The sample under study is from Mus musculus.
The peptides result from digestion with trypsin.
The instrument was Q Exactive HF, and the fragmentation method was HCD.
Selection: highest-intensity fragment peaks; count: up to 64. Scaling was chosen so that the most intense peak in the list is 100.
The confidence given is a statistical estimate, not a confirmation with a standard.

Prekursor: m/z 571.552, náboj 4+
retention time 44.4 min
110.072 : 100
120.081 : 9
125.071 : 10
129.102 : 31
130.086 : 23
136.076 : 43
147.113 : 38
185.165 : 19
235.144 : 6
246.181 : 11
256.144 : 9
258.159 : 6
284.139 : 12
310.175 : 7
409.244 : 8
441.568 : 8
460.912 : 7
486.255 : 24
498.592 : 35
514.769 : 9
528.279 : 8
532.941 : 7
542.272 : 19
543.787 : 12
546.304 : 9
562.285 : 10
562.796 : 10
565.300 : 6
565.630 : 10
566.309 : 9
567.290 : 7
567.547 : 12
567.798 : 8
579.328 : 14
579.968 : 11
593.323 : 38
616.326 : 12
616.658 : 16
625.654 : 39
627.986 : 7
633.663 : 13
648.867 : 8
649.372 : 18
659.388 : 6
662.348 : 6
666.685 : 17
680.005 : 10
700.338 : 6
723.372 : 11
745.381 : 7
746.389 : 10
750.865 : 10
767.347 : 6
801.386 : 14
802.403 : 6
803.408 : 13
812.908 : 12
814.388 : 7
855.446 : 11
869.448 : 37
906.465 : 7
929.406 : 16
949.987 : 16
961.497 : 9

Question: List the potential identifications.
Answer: LERERPAYAVHGNMLHYVK
Est. probability: 0.99

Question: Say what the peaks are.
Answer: 110.07 is imm H | 129.10 is y1-H2O+ | 130.09 is y1-NH3+ | 136.08 is imm Y | 147.11 is y1+ | 246.18 is y2+ | 409.24 is y3+ | 441.57 is b11+++ | 498.59 is b13+++ | 528.28 is b4+ | 542.27 is b14+++ | 543.79 is b9++ | 546.30 is y4+ | 567.29 is parent-NH3++++ | 579.97 is b15+++ | 593.32 is b10++ | 625.65 is b16+++ | 659.39 is y5+ | 680.01 is b17+++ | 812.91 is b14++ | 869.45 is b15++ | 961.50 is y8+

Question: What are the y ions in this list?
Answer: y1, y2, y3, y4, y5 and y8.